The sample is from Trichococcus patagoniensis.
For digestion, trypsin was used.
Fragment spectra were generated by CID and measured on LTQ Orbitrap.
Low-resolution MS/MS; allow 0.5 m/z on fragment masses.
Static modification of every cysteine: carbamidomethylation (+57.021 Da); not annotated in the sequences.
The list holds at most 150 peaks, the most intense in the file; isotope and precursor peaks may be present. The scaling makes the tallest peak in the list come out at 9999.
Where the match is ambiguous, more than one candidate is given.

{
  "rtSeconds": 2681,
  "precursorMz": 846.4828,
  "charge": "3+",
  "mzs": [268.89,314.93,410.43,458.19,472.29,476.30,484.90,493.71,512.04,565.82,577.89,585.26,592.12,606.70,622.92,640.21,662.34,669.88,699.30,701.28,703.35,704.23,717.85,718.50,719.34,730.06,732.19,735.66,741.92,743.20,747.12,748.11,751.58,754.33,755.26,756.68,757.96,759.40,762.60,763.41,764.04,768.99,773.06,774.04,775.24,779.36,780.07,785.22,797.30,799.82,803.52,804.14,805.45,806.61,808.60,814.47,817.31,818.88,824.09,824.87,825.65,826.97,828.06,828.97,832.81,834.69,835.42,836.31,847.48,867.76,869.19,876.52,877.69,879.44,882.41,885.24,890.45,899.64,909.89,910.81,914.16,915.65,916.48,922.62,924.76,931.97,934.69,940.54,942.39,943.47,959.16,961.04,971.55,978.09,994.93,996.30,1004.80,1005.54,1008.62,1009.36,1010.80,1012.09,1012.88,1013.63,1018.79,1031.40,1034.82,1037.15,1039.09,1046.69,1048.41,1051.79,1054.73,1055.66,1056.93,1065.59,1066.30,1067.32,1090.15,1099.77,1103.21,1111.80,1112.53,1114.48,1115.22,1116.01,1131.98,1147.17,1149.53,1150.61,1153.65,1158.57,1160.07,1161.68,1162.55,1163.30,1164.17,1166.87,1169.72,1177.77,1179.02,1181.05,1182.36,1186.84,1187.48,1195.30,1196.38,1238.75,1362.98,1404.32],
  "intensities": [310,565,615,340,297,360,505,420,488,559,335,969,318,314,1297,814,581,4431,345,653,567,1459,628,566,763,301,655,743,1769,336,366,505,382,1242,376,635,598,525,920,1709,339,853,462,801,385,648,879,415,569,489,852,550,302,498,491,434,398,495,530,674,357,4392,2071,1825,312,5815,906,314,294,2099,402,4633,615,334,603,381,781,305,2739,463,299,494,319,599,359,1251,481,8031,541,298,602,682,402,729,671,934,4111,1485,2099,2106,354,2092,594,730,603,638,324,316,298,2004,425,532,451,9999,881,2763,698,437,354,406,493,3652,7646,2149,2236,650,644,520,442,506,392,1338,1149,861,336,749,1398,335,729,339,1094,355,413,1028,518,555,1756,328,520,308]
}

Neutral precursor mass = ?
The neutral mass is 2536.427 Da, from (m/z − 1.00728) × 3.

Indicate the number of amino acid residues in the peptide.
23 residues.

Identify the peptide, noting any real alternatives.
{"QWLTEQVQSVGLRPVDVVLVSGK": "99%"}

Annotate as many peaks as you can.
mz,ion
1055.66,y20^2
940.54,y18^2
1112.53,y21^2
876.52,y17^2
669.88,y13^2
826.97,y16^2
1004.80,y19^2
1065.59,b19-18^2
909.89,b16-18^2
1115.22,b20-18^2
1046.69,y20-18^2
741.92,y21^3
1196.38,b22^2 or y22-18^2
763.41,b13^2 or y15^2
704.23,y20^3
1158.57,b21-18^2
996.30,y19-18^2 or b8-17
640.21,b5-18
1013.63,b8
915.65,y9
916.48,y9+i

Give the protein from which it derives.
Uncharacterized protein (C8U37_10199, A0A2T5IR23), residues 129 to 151.

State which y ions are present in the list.
y9, y13, y16, y17, y18, y19, y20 and y21.

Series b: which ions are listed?
b8.

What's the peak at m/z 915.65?
That peak, m/z 915.65, is y9: the last 9 residues (VDVVLVSGK), charge 1+.